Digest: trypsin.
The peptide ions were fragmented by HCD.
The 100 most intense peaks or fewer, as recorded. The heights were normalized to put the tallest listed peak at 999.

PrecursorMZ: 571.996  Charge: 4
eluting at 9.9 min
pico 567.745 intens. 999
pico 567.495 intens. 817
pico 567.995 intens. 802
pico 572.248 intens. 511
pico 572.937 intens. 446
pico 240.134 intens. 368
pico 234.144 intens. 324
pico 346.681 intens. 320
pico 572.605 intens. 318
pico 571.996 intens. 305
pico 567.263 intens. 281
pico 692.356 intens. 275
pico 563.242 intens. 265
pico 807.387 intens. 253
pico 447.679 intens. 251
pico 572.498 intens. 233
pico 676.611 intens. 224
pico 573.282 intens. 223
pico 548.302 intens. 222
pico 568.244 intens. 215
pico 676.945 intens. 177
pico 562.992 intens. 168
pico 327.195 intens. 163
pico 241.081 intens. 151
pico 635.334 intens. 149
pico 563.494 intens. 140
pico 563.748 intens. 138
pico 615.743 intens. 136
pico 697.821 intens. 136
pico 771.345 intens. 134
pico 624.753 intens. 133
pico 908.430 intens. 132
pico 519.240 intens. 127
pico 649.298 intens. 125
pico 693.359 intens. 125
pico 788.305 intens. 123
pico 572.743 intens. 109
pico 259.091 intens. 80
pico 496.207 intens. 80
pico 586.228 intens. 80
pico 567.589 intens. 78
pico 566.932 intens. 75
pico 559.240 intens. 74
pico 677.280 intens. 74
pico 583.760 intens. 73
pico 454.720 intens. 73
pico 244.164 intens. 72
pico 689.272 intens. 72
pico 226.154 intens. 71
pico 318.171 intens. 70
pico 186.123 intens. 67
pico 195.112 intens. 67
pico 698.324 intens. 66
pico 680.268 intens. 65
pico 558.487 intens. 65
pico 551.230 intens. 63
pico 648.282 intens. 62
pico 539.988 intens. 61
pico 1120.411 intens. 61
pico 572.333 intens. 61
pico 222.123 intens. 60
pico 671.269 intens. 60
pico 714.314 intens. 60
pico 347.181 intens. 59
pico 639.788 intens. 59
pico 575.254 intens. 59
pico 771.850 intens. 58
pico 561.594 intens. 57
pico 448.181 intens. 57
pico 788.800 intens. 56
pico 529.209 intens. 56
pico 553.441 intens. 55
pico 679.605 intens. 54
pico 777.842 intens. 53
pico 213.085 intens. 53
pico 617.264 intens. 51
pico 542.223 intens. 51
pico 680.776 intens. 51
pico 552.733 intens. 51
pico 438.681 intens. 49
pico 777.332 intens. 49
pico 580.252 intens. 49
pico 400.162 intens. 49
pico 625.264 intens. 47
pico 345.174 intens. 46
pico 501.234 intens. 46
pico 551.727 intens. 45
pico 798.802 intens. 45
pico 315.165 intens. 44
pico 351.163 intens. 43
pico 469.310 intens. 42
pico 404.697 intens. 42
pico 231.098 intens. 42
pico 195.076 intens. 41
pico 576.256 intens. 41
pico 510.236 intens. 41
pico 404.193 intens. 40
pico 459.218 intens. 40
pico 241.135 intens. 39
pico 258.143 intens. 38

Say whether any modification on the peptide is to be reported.
Yes, the peptide carries carbamidomethylation on C3.

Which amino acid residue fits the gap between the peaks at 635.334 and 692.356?
The gap comes to 57.022. The residue that fits is glycine (G), residue mass 57.021.

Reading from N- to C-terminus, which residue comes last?
Lysine, symbol K.

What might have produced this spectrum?
1. EKC(+57.02)EGKEEEEETDGSGKESK	firm

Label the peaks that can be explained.
int. GK (186.123) | int. ET-H2O (213.085) | int. ET (231.098) | y2 (234.144) | b2-H2O (240.134) | int. EE-H2O (241.081) | b2-H2O iso1 (241.135) | b2 (258.143) | int. EE (259.091) | int. EGK (315.165) | y6++ (318.171) | y3-H2O (345.174) | y7++ (346.681) | y7++ iso1 (347.181) | b3-H2O (400.162) | y8++ (404.193) | y8++ iso1 (404.697) | y9++ (454.720) | y10-H2O++ (510.236) | y10++ (519.240) | b4-H2O (529.209) | y5 (548.302) | b9-H2O++ (551.230) | b9-H2O++ iso1 (551.727) | precursor-H2O++++ (567.495) | precursor-NH3++++ (567.745) | precursor-NH3++++ iso1 (567.995) | precursor-NH3++++ iso2 (568.244) | precursor++++ (571.996) | precursor++++ iso1 (572.248) | precursor++++ iso2 (572.498) | precursor++++ iso3 (572.743) | y16+++ (580.252) | y11++ (583.760) | b5-H2O (586.228) | b10-H2O++ (615.743) | b10++ (624.753) | y6 (635.334) | y12++ (648.282) | y18+++ (676.611) | y18+++ iso1 (676.945) | y18+++ iso2 (677.280) | b11-H2O++ (680.268) | b11++ (689.272) | y7 (692.356) | y7 iso1 (693.359) | b13-H2O++ (788.305) | b13-H2O++ iso1 (788.800) | y8 (807.387) | y9 (908.430)

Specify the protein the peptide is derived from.
Chromodomain-helicase-DNA-binding protein 7 (CHD7, Q9P2D1), residues 2185 to 2204.